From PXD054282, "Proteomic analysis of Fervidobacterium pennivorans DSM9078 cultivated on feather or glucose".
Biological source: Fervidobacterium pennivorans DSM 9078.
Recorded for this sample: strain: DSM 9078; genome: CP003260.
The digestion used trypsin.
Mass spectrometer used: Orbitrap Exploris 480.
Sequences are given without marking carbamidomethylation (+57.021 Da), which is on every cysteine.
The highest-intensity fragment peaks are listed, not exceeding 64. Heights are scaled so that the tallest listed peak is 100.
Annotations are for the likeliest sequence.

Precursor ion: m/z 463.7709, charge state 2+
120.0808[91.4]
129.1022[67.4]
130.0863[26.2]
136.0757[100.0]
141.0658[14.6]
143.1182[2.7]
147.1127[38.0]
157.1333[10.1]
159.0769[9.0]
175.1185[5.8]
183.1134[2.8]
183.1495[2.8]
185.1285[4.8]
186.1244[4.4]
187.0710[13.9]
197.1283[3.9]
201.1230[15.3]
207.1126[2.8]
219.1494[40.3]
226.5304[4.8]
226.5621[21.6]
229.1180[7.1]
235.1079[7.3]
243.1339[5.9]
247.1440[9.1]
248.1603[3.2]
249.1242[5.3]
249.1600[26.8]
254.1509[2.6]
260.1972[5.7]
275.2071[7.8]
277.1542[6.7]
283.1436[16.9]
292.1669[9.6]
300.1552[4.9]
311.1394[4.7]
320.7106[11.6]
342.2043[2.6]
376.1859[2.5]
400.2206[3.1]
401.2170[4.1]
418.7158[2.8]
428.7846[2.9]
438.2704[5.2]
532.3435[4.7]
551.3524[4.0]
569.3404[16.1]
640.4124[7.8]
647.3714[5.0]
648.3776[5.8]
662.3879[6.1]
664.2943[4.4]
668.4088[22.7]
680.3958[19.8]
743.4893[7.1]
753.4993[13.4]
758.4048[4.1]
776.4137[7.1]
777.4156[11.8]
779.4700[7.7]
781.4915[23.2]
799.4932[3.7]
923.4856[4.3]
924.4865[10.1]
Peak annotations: 120.0808 Imm-F | 129.1022 y1-H2O+ | 130.0863 y1-NH3+ | 136.0757 Imm-Y | 147.1127 y1+ | 201.1230 internal-VE-CO | 219.1494 a2+ | 229.1180 internal-VE | 243.1339 internal-EL | 247.1440 b2+ | 249.1600 internal-LY-CO | 275.2071 y2+ | 277.1542 internal-LY | 292.1669 internal-YK | 342.2043 internal-VEL | 376.1859 b3+ | 438.2704 y3+ | 551.3524 y4+ | 662.3879 y5-H2O+ | 680.3958 y5+ | 779.4700 y6+
Suggested sequence: FVELYKK
How sure: 0.99
Molecular formula: C46H71N9O11; Monoisotopic mass: 925.5273 Da; Precursor error: -0.1 ppm; Explained intensity: 60%; Source protein: Valine--tRNA ligase (valS, H9UBI1); Location: 156-162; Species: Fervidobacterium pennivorans; Precursor neutral mass: 925.527 Da